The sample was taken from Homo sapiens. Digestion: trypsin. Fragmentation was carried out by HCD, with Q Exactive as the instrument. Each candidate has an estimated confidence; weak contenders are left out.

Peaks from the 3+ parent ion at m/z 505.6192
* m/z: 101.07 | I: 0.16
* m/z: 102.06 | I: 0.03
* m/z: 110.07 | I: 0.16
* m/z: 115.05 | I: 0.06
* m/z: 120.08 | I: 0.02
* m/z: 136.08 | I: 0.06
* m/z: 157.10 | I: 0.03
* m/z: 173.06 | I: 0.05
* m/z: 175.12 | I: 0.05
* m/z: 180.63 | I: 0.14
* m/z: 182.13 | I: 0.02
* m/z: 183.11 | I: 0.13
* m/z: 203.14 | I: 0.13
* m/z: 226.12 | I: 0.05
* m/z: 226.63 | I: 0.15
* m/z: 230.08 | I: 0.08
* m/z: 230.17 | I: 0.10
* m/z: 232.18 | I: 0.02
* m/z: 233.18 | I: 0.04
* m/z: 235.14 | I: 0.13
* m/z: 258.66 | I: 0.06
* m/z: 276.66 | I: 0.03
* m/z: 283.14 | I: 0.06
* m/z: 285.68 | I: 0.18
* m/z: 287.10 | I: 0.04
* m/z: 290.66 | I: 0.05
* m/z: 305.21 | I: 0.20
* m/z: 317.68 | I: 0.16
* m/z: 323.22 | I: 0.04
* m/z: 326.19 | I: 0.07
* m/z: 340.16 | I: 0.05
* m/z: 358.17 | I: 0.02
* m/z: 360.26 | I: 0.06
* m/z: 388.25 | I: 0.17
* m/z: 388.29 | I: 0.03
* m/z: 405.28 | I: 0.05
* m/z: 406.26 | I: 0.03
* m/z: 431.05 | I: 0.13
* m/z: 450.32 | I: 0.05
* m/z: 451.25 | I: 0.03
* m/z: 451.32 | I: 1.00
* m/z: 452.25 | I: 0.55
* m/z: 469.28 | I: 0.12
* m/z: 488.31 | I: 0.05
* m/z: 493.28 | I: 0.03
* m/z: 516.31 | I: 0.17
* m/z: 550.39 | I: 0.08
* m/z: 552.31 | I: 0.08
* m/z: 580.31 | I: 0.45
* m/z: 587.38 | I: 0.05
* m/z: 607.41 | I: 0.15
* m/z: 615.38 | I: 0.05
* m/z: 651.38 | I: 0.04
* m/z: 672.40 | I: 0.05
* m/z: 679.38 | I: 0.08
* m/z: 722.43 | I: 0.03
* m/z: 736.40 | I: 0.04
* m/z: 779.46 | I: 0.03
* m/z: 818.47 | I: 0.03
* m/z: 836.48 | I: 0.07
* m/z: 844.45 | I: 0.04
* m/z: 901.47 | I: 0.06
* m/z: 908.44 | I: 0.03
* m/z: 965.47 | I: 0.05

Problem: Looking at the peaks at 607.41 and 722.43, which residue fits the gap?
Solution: Spacing 115.02 -> aspartate (D), residue mass 115.03.

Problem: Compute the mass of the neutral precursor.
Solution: Multiplying (m/z − 1.00728) by 3 gives a neutral mass of 1513.836 Da.

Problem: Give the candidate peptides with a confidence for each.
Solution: {"(+304.21)-M(+15.99)QVGGDGVK(+304.21)": "firm, 99%"}

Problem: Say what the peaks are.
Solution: Imm-Q at 101.07, internal GG at 115.05, internal VG at 157.10, internal GD at 173.06, internal GGD at 230.08, internal GGDG at 287.10, intact tag at 305.21, y1 at 451.32, b1 at 452.25, b2-CH4SO at 516.31, y2 at 550.39, a2 at 552.31, b2 at 580.31, y3 at 607.41, b3-CH4SO at 615.38, a3 at 651.38, b4-CH4SO at 672.40, b3 at 679.38, y4 at 722.43, b4 at 736.40, y5 at 779.46, y6-H2O at 818.47, y6 at 836.48, b6-CH4SO at 844.45, b7-CH4SO at 901.47, b6 at 908.44, b7 at 965.47